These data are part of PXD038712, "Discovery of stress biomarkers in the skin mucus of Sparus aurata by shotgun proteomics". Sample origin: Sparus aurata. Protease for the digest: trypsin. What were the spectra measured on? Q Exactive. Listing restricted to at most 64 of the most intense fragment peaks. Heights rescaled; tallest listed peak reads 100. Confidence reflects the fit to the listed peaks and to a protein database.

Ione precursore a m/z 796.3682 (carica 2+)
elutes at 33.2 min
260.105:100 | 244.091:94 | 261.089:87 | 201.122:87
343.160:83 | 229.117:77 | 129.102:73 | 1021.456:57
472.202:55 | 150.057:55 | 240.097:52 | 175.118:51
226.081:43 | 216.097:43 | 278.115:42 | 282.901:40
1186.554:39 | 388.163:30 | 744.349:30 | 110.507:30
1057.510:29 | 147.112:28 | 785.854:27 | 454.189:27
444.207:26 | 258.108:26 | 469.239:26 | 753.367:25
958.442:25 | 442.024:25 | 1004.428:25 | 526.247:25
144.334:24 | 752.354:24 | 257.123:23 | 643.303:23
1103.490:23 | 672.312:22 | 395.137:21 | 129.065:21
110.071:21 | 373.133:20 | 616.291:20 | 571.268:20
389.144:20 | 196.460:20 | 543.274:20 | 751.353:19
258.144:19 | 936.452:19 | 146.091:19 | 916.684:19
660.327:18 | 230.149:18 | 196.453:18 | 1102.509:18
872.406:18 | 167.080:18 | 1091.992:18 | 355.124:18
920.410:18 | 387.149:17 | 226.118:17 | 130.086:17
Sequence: VENEVTKQEEQQM (99%)
Modified residues: none
Formula: C64H106N18O27S
Theoretical neutral mass: 1590.7196 Da
Mass error: +1.4 ppm
Share of listed intensity explained: 48%
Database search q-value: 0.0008
Protein: Crystallin beta-gamma domain containing 1a (crybg1a, A0A671W128)
Taxon: Sparus aurata
Neutral mass: 1590.722 Da
Specificity: one end was not made by the enzyme
Residues the ladder does not order: V1-E2, K7-E9
Annotated peaks: 260.11 is y2-H2O, 261.09 is y2-NH3, 201.12 is a2, 343.16 is b3, 229.12 is b2, 1021.46 is y8, 472.20 is b4, 150.06 is y1, 278.12 is y2, 1186.55 is b10, 388.16 is y3-H2O, 1057.51 is b9, 454.19 is b4-H2O, 444.21 is a4, 1004.43 is y8-NH3, 1103.49 is y9-NH3, 672.31 is b6, 373.13 is internal ENE, 571.27 is b5, 389.14 is y3-NH3, 543.27 is a5, 1102.51 is y9-H2O, 355.12 is internal ENE-H2O, 920.41 is y7, 387.15 is internal QEE